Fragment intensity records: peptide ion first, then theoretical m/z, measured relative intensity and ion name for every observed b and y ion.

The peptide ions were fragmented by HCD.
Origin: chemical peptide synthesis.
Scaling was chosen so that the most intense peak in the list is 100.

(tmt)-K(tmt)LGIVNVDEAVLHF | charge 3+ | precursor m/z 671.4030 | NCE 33
(294.218,2) = b1++
(303.145,74) = y2
(350.760,3) = b2++
(379.270,6) = b3++
(416.229,13) = y3
(435.812,11) = b4++
(485.347,11) = b5++
(515.298,2) = y4
(542.368,18) = b6++
(586.335,2) = y5
(587.428,2) = b1
(591.902,15) = b7++
(649.416,41) = b8++
(713.937,55) = b9++
(715.377,2) = y6
(749.456,100) = b10++
(798.990,46) = b11++
(855.532,11) = b12++
(870.618,1) = b4
(969.686,1) = b5

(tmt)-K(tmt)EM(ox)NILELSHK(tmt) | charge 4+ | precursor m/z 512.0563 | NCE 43
(257.171,55) = y2++
(294.218,5) = b1++
(300.687,18) = y3++
(357.229,4) = y4++
(358.739,18) = b2++
(376.276,100) = y1
(432.257,12) = b3++
(478.292,6) = y6++
(489.278,52) = b4++
(513.335,44) = y2
(545.820,27) = b5++
(600.367,31) = y3
(602.362,14) = b6++
(666.883,11) = b7++
(713.451,7) = y4
(723.426,1) = b8++
(842.493,5) = y5
(955.577,2) = y6

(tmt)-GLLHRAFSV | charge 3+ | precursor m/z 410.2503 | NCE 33
(118.086,44) = y1
(205.118,34) = y2
(287.192,27) = b1
(325.713,6) = b4++
(358.696,12) = y6++
(400.276,100) = b2
(403.764,77) = b5++
(439.282,57) = b6++
(512.816,84) = b7++
(513.360,39) = b3
(556.332,54) = b8++
(579.325,29) = y5
(650.419,7) = b4
(716.384,29) = y6
(829.468,2) = y7

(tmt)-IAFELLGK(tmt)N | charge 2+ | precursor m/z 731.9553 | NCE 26
(343.254,44) = b1
(414.291,25) = b2
(490.319,6) = y2
(547.340,44) = y3
(561.360,12) = b3
(660.424,25) = y4
(665.929,100) = b8++
(690.402,38) = b4
(773.508,38) = y5
(803.486,31) = b5
(902.551,19) = y6
(916.570,50) = b6
(973.592,6) = b7
(1049.619,38) = y7
(1120.656,62) = y8

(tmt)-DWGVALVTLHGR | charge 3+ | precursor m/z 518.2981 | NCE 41
(175.119,17) = y1
(185.103,11) = y3++
(232.140,15) = y2
(241.645,4) = y4++
(292.169,5) = y5++
(341.703,2) = y6++
(345.197,21) = b1
(369.199,29) = y3
(482.283,23) = y4
(531.276,14) = b2
(583.331,70) = y5
(588.298,100) = b3
(682.399,39) = y6
(687.366,83) = b4
(758.403,84) = b5
(795.484,13) = y7
(866.521,10) = y8
(871.488,17) = b6
(970.556,2) = b7